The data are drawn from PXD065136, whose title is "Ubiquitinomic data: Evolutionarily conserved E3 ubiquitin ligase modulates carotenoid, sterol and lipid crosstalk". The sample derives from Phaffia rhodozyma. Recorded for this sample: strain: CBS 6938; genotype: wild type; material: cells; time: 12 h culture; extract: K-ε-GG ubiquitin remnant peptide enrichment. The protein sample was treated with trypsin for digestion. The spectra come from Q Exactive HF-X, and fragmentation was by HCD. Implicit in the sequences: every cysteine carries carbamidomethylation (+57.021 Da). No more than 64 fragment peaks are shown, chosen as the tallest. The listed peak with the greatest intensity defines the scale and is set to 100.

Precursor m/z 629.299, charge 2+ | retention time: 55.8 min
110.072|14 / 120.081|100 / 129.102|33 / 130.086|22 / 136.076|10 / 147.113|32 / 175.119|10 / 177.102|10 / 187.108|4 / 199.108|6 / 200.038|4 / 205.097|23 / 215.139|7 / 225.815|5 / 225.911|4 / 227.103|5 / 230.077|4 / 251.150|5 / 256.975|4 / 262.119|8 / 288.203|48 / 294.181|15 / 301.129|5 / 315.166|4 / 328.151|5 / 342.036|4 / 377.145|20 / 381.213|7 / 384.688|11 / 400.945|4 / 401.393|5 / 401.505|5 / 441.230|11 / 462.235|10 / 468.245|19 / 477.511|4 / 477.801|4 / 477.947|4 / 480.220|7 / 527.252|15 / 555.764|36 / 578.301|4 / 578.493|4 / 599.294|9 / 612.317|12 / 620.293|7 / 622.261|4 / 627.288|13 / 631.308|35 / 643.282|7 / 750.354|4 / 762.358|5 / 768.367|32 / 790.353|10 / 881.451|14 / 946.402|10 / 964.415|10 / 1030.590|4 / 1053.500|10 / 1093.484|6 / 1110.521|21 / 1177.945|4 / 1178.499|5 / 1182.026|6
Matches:
- FGGDLHYSSFK [high, 99%]
PTMs: none | Elemental formula: C59H80N14O17 | Calculated monoisotopic mass: 1256.5826 Da | Matched intensity: 73% | Backbone bonds with an ion: 10 of 10 | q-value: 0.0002 | Organism: Phaffia rhodozyma | Measured neutral mass: 1256.583 Da
Labelled peaks:
110.072  immonium H
120.081  immonium F
129.102  y1-H2O
130.086  y1-NH3
136.076  immonium Y
147.113  y1
177.102  a2
205.097  b2
230.077  internal GGD
251.150  internal LH
262.119  b3
294.181  y2
301.129  internal HY
377.145  b4
381.213  y3
384.688  y6^2
441.230  y7^2
468.245  y4
527.252  y9^2
555.764  y10^2
599.294  a6
620.293  p-H2O^2
627.288  b6
631.308  y5
750.354  y6-H2O
762.358  a7
768.367  y6
790.353  b7
881.451  y7
946.402  b9-H2O
964.415  b9
1053.500  y9
1110.521  y10